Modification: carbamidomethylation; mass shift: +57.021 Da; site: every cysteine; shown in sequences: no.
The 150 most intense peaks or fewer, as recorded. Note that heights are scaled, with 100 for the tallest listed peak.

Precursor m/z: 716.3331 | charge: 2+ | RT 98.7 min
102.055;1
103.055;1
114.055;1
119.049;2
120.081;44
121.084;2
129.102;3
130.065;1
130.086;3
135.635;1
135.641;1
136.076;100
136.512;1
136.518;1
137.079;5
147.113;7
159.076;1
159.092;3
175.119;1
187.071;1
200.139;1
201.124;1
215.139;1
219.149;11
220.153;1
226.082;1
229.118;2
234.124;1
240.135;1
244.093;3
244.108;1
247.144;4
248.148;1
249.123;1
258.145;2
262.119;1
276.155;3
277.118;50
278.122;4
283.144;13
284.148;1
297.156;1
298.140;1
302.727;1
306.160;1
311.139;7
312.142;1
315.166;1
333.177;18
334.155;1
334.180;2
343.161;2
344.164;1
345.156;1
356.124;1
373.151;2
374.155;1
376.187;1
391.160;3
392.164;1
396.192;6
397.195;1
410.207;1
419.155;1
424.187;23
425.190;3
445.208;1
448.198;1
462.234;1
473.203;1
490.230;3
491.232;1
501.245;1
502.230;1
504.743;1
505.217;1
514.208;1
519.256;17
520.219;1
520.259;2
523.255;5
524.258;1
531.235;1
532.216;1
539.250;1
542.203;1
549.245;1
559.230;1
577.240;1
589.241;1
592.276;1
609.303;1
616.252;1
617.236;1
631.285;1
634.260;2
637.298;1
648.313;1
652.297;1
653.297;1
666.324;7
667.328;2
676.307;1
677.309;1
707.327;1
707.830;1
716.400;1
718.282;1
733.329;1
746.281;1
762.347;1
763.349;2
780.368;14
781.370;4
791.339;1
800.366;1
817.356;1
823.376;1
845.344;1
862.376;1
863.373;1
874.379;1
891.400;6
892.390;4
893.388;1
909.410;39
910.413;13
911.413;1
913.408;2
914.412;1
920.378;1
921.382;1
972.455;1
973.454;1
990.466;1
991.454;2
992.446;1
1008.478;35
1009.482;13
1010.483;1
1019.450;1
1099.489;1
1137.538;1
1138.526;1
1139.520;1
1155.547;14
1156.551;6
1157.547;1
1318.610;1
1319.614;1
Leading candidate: [Acetyl]-AYFVENFWGEK
Conf.: 0.99
Other contenders: n/a
Modifications: acetylation on the N-terminus; Calculated monoisotopic mass: 1430.6507 Da; Precursor error: +0.7 ppm; Share of listed intensity explained: 94%; Backbone bonds with an ion: 10 of 10; Protein: F-BAR domain only protein 2 (FCHO2, Q0JRZ9); Protein's organism: Homo sapiens
Labelled peaks:
* 147.113 = y1
* 276.155 = y2
* 333.177 = y3
* 519.256 = y4
* 666.324 = y5
* 780.368 = y6
* 909.410 = y7
* 1008.478 = y8
* 504.743 = y8++
* 1155.547 = y9
* 1318.610 = y10
* 114.055 = b1
* 277.118 = b2
* 424.187 = b3
* 523.255 = b4
* 652.297 = b5
* 913.408 = b7
* 1099.489 = b8
* 129.102 = y1-H2O
* 130.086 = y1-NH3
* 258.145 = y2-H2O
* 315.166 = y3-H2O
* 501.245 = y4-H2O
* 502.230 = y4-NH3
* 648.313 = y5-H2O
* 891.400 = y7-H2O
* 892.390 = y7-NH3
* 990.466 = y8-H2O
* 991.454 = y8-NH3
* 1137.538 = y9-H2O
* 1138.526 = y9-NH3
* 249.123 = a2
* 396.192 = a3
* 707.327 = p-H2O++
* 159.076 = internal GE-CO
* 187.071 = internal GE
* 201.124 = internal VE-CO
* 219.149 = internal FV-CO
* 226.082 = internal EN-H2O
* 229.118 = internal VE
* 234.124 = internal NF-CO
* 244.093 = internal EN
* 244.108 = internal WG
* 247.144 = internal FV
* 262.119 = internal NF
* 283.144 = internal YF-CO
* 306.160 = internal FW-CO
* 311.139 = internal YF
* 334.155 = internal FW
* 343.161 = internal VEN
* 373.151 = internal WGE
* 376.187 = internal FVE
* 391.160 = internal ENF
* 410.207 = internal YFV
* 448.198 = internal NFW
* 490.230 = internal FVEN
* 505.217 = internal NFWG
* 520.219 = internal FWGE
* 539.250 = internal YFVE
* 577.240 = internal ENFW
* 102.055 = imm(E)
* 120.081 = imm(F)
* 136.076 = imm(Y)
* 159.092 = imm(W)
* 121.084 = imm(F) isotope
* 137.079 = imm(Y) isotope
* 220.153 = internal FV-CO isotope
* 248.148 = internal FV isotope
* 278.122 = b2 isotope
* 284.148 = internal YF-CO isotope
* 312.142 = internal YF isotope
* 334.180 = y3 isotope
* 344.164 = internal VEN isotope
* 374.155 = internal WGE isotope
* 392.164 = internal ENF isotope
* 397.195 = a3 isotope
* 425.190 = b3 isotope
* 491.232 = internal FVEN isotope
* 520.259 = y4 isotope
* 524.258 = b4 isotope
* 653.297 = b5 isotope
* 667.328 = y5 isotope
* 707.830 = p-H2O++ isotope
* 781.370 = y6 isotope
* 893.388 = y7-NH3 isotope
* 910.413 = y7 isotope
* 911.413 = y7 2nd isotope
* 914.412 = b7 isotope
* 1009.482 = y8 isotope
* 1010.483 = y8 2nd isotope
* 1139.520 = y9-NH3 isotope
* 1156.551 = y9 isotope
* 1157.547 = y9 2nd isotope
* 1319.614 = y10 isotope

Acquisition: The sample analysed here came from Homo sapiens. Conditions of this sample: material: saliva; clinical group: healthy; fraction: 7. Fragmented by HCD.